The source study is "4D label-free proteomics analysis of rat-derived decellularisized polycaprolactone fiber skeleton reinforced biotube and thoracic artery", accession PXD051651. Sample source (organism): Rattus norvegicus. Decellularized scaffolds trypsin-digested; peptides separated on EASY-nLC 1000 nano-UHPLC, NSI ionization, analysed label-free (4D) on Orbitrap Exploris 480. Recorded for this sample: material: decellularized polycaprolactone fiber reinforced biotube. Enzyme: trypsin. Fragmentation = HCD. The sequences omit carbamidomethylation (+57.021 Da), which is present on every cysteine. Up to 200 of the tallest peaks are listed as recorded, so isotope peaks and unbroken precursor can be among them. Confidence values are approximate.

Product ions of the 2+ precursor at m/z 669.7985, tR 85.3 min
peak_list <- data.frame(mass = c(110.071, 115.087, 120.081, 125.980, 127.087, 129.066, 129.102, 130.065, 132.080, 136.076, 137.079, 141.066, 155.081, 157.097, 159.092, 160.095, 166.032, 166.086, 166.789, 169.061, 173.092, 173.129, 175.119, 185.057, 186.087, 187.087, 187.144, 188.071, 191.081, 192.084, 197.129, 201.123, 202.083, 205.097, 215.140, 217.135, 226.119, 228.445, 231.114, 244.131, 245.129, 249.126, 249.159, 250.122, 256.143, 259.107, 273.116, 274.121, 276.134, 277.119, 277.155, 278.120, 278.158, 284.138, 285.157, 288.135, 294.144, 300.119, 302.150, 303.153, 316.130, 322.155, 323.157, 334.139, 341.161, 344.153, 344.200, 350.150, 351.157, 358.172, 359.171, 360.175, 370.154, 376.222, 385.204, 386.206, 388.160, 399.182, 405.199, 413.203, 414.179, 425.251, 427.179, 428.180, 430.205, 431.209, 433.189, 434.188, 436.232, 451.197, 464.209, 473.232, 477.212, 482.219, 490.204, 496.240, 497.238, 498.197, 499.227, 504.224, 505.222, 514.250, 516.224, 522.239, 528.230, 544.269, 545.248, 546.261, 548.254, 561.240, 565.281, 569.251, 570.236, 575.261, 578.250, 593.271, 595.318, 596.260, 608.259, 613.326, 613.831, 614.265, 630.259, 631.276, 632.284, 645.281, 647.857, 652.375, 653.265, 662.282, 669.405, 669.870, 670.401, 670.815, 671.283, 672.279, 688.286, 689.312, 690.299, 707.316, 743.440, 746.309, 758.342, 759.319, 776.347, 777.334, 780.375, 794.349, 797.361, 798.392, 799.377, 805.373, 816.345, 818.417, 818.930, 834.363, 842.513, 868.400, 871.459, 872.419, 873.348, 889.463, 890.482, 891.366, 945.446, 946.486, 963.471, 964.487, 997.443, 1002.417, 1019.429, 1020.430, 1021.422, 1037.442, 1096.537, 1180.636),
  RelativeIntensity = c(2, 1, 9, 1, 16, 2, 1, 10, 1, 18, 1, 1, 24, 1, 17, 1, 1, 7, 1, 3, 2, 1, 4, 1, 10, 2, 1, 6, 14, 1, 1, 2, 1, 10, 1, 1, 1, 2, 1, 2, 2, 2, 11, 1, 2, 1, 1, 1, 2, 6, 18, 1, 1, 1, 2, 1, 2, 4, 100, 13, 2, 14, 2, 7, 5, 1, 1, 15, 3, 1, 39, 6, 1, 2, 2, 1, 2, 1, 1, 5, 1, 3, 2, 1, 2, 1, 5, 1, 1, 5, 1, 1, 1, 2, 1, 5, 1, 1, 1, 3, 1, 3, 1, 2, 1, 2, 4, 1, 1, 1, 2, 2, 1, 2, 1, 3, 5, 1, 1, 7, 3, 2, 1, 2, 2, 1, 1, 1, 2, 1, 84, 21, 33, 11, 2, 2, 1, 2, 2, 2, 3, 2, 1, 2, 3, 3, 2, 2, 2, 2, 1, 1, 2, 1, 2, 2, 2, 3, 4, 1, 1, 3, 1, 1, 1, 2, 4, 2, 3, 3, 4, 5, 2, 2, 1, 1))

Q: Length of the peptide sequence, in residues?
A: 11 amino acid residues.

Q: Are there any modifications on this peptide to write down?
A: No.

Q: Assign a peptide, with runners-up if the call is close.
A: YWTAANSWGPW
Assignment confidence: confident, 99%

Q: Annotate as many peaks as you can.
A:
int(GP-CO): 127.087
imm. Y: 136.076
imm. Y M+1: 137.079
int(GP): 155.081
imm. W: 159.092
imm. W M+1: 160.095
int(TA): 173.092
int(AN): 186.087
y(1)-H2O: 187.087
int(NS): 202.083
y(1): 205.097
int(TAA-H2O): 226.119
int(TAA): 244.131
int(SW): 274.121
y(2)-H2O: 284.138
int(WT): 288.135
y(2): 302.150
y(2) M+1: 303.153
a(2): 322.155
a(2) M+1: 323.157
y(3)-H2O: 341.161
int(AANS): 344.153
b(2): 350.150
int(TAAN): 358.172
y(3): 359.171
y(3) M+1: 360.175
int(NSW-H2O): 370.154
int(NSW): 388.160
int(WTAA): 430.205
b(3)-H2O: 433.189
b(3): 451.197
b(4)-H2O: 504.224
b(4)-H2O M+1: 505.222
b(4): 522.239
y(4): 545.248
a(5): 565.281
b(5)-H2O: 575.261
b(5): 593.271
b(6): 707.316
b(7): 794.349
b(9)-H2O: 1019.429
b(9)-H2O M+1: 1020.430
b(9): 1037.442